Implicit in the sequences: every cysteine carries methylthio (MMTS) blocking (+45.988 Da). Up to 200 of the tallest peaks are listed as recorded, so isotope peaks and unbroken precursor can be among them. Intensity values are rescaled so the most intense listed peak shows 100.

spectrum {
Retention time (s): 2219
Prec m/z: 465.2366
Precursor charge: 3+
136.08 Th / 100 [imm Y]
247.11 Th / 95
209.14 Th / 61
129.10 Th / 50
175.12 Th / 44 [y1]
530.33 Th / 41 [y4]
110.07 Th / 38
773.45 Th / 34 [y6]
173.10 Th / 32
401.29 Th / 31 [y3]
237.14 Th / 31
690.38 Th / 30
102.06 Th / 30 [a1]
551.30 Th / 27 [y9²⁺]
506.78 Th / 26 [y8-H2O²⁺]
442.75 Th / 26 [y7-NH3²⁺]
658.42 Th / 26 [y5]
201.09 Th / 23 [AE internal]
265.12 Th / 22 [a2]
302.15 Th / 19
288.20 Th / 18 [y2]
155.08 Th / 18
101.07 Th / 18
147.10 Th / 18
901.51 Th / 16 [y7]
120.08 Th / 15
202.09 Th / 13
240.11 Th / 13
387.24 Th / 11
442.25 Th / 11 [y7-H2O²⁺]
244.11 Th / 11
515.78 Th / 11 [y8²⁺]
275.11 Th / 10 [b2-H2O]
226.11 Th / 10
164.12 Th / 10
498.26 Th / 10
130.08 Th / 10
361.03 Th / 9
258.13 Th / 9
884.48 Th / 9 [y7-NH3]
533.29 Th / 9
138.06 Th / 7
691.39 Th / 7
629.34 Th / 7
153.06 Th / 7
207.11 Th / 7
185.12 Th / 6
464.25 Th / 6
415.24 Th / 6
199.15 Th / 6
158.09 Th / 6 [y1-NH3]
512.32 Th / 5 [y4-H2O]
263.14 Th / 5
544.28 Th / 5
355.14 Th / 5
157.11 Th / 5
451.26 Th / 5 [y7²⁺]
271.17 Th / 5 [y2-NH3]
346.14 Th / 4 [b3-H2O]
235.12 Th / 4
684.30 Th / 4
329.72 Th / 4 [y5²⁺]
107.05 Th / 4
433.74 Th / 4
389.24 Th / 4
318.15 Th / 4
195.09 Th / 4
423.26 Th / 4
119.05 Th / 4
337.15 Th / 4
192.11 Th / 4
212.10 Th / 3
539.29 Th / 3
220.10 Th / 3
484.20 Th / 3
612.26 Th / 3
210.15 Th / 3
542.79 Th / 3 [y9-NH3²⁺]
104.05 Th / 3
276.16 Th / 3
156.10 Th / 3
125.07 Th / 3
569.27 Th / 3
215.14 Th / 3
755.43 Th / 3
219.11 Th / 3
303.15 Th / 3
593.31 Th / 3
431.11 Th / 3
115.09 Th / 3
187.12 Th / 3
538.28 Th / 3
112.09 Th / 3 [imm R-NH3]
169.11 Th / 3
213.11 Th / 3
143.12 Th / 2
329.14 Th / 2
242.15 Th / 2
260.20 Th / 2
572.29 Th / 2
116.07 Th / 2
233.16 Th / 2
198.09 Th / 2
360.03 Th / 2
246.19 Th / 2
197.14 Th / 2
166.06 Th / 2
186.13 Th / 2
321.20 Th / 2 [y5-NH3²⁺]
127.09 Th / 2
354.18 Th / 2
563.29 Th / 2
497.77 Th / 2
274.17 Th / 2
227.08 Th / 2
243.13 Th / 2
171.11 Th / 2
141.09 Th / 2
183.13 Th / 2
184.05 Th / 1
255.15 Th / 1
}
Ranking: {"EYAEQDKELIR": 0.99}
Modified residues: none; Formula: C60H96N16O22; Mass error: -0.4 ppm; Matched intensity: 41%; Backbone bonds with an ion: 9 of 10; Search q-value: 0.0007; Observed mass: 1392.688 Da; Order not fixed by the main ion series: E1-Y2

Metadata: This one is from Solanum tuberosum. Sample conditions: material: tuber tissue. Peptides were produced with trypsin as the protease. Instrument: Q Exactive.